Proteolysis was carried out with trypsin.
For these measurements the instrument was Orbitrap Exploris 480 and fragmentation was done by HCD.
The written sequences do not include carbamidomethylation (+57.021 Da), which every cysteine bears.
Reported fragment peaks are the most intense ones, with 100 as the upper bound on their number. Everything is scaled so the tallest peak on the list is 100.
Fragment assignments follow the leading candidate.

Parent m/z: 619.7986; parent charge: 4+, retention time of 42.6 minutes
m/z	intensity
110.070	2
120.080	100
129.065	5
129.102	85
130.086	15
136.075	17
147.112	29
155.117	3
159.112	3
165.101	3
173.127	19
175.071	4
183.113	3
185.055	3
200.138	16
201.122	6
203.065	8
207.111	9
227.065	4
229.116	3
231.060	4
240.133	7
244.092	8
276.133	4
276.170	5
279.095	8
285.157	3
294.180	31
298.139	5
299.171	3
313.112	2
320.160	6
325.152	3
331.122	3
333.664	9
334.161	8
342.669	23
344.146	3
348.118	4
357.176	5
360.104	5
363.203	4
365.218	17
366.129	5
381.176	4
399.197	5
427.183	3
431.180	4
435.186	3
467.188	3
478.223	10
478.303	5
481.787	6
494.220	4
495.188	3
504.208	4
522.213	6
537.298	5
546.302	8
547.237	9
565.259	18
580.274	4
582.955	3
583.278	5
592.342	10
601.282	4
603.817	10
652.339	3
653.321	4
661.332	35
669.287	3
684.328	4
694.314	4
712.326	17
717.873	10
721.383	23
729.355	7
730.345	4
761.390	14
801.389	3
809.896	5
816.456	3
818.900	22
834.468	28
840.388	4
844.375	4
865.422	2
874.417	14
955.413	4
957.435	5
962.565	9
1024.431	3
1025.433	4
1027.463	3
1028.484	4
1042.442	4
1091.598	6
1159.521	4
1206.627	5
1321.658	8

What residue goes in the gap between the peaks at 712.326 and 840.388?
The gap is 128.062, which matches glutamine (Q), residue mass 128.059.

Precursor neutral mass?
The value is 2475.165 Da, the product of (m/z − 1.00728) and 4.

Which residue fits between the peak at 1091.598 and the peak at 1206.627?
A difference of 115.029 is observed; it matches aspartate (D), residue mass 115.027.

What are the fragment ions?
imm(F) at 120.08, y1-H2O at 129.10, y11 2+ at 661.33, y2 at 294.18, y1 at 147.11, y7 at 834.47, y6 at 721.38, y14 2+ at 818.90, SI-CO internal at 173.13, b5 at 565.26, b6 at 712.33, y3 at 365.22, imm(Y) at 136.08, b2 at 200.14, y1-NH3 at 130.09, y13 2+ at 761.39, y15-NH3 2+ at 874.42, b4 at 478.22, y12 2+ at 717.87, y10 2+ at 603.82, y5 at 592.34, y8 at 962.57, QD internal at 244.09, y11 at 1321.66, y9 2+ at 546.30, YD internal at 279.10, DS internal at 203.07, SI internal at 201.12, y8 2+ at 481.79, y9 at 1091.60, DDE internal at 360.10, IEN internal at 357.18, y4 at 478.30, y14-H2O 2+ at 809.90, y10 at 1206.63, YDS internal at 366.13, y2-H2O at 276.17, y9-H2O 2+ at 537.30, DD internal at 231.06, b8 at 955.41, a6 at 684.33, DS-CO internal at 175.07, YDS-H2O internal at 348.12, b6-H2O at 694.31, FQ internal at 276.13, b9-H2O isotope at 1025.43, KYDS internal at 494.22, b3 at 363.20, b7 at 840.39, b9 at 1042.44, y3 2+ at 183.11, b9-H2O at 1024.43, DS-H2O internal at 185.06, y7-H2O at 816.46, IDD internal at 344.15, QDS internal at 331.12, NIA internal at 299.17, ID internal at 229.12, QDS-H2O internal at 313.11

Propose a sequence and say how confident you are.
AKYDSFQDSIDDEKIENIAFK [0.99]

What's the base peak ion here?
The ion observed at m/z 120.080 is imm(F). It represents the immonium ion of phenylalanine.